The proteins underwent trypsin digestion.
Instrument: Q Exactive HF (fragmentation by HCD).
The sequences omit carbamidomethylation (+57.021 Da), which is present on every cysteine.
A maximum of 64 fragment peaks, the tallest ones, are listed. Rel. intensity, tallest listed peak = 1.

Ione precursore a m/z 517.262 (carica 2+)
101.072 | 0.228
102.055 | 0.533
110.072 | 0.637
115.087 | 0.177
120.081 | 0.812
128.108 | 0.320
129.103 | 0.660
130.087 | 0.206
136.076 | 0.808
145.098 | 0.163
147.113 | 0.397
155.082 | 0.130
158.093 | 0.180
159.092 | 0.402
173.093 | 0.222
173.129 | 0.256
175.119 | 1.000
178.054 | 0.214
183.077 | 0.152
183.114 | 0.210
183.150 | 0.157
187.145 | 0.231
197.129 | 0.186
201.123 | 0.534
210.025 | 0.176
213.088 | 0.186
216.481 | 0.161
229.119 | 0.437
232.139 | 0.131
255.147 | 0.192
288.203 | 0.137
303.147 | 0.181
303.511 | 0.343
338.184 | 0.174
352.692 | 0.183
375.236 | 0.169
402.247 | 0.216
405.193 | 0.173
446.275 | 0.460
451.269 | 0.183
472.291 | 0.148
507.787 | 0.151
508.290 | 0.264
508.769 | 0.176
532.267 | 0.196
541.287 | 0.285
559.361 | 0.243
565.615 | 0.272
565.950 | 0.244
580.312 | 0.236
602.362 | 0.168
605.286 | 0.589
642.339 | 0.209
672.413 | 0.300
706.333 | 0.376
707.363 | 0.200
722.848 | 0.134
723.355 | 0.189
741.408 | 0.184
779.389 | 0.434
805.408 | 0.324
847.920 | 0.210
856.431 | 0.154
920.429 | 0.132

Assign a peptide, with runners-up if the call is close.
- LDVTPM(+15.99)WR - 98%

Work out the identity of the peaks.
158.093 (y1-NH3) | 159.092 (imm W) | 175.119 (y1) | 201.123 (a2) | 229.119 (b2) | 303.147 (y4^2+) | 541.287 (y4-CH4SO) | 605.286 (y4) | 642.339 (y5-CH4SO) | 706.333 (y5) | 741.408 (y6-CH4SO) | 805.408 (y6) | 856.431 (y7-CH4SO) | 920.429 (y7)

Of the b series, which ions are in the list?
b2.